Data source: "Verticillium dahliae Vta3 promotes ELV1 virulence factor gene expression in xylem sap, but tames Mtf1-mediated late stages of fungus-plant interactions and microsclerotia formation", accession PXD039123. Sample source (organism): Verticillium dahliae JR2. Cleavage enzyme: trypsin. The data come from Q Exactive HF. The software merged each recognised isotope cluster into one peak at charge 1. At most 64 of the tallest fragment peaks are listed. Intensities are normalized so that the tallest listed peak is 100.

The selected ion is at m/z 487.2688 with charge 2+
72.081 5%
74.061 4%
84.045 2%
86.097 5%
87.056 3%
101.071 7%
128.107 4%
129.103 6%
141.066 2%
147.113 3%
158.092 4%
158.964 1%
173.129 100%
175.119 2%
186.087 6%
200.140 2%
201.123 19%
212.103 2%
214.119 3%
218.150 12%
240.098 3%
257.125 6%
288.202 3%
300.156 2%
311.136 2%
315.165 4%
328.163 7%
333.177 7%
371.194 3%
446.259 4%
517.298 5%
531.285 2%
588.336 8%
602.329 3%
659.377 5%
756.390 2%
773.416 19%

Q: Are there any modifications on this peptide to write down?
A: The answer is no.

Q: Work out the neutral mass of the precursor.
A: By the relation M = (m/z − 1.00728) × 2, M is 972.523 Da.

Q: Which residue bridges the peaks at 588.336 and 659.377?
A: The step is 71.041; alanine (A) has residue mass 71.037 and matches it.

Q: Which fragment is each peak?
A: 147.113 y1 +K, 218.150 y2 +A, 333.177 y3 +D, 446.259 y4 +L, 517.298 y5 +A, 588.336 y6 +A, 659.377 y7 +A, 773.416 y8 +N, 201.123 b2 +TV, 315.165 b3 +N, 756.390 b8, 129.103 y1-H2O, 200.140 y2-H2O, 74.061 a1, 173.129 a2, 158.092 int NA-CO, 186.087 int NA, 214.119 int VN, 257.125 int NAA, 300.156 int ALD, 328.163 int NAAA, 371.194 int AALD, 72.081 imm V, 86.097 imm L/I, 87.056 imm N

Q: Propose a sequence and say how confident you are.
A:
1) TVNAAALDAK 0.99

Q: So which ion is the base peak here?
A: What appears at m/z 173.129 is a2, namely the first 2 residues (TV), charge 1+, minus CO.

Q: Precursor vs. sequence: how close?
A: That is an error of -1.0 ppm, since the calculated m/z is 487.2693.

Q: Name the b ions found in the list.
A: b2, b3 and b8.